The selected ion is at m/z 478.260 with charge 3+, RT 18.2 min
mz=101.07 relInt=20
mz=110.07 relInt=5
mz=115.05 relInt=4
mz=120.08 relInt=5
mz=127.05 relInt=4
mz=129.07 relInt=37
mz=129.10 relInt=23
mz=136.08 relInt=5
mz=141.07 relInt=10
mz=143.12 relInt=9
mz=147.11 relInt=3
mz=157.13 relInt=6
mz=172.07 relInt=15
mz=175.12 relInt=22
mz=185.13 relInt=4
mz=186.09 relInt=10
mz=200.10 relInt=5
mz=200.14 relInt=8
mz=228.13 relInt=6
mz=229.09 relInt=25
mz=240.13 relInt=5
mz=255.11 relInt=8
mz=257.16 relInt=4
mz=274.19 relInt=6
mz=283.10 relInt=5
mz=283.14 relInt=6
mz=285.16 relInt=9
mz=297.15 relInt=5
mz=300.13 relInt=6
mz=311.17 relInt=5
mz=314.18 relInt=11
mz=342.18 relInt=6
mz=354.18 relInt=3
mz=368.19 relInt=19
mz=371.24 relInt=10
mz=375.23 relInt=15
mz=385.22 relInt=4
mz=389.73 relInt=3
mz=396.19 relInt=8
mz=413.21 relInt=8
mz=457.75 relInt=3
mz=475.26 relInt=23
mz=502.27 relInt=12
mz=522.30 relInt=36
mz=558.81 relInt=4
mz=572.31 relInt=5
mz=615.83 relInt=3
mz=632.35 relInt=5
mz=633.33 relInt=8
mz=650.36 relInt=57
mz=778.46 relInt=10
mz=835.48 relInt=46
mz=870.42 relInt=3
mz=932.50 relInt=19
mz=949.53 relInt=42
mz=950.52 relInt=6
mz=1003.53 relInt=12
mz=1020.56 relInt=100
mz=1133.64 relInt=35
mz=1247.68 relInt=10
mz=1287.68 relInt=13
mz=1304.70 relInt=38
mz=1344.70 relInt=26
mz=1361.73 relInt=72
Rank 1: AGGNLANGKQFTVR
Probability correct: 99%
Elemental formula: C61H101N21O19
Theoretical neutral mass: 1431.7583 Da
Protein: 2-methylcitrate dehydratase (SMACR_01359, A0A8S8ZW27)
Taxon: Sordaria macrospora
Labelled peaks: a_2 = 101.07, int. GG = 115.05, immonium F = 120.08, b_2 = 129.07, int. LA-CO = 157.13, int. GN = 172.07, y_1 = 175.12, int. LA = 185.13, b_3 = 186.09, int. NL-CO = 200.14, int. NL = 228.13, int. GGN = 229.09, y_2-NH3 = 257.16, y_2 = 274.19, b_4-NH3 = 283.10, int. GNL = 285.16, b_4 = 300.13, int. GKQ = 314.18, int. GGNL = 342.18, y_3 = 375.23, a_5 = 385.22, y_6++ = 389.73, b_5-NH3 = 396.19, b_5 = 413.21, y_8++ = 475.26, y_9-NH3++ = 502.27, y_4 = 522.30, y_10-NH3++ = 558.81, y_11-NH3++ = 615.83, y_5-H2O = 632.35, y_5-NH3 = 633.33, y_5 = 650.36, y_6 = 778.46, y_7 = 835.48, y_8-NH3 = 932.50, y_8 = 949.53, y_9-NH3 = 1003.53, y_9 = 1020.56, y_10 = 1133.64, y_11 = 1247.68, y_12-NH3 = 1287.68, y_12 = 1304.70, y_13-NH3 = 1344.70, y_13 = 1361.73

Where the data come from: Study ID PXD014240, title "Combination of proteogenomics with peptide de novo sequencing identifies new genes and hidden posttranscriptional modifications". The analysed material came from Sordaria macrospora. Cleaved with trypsin.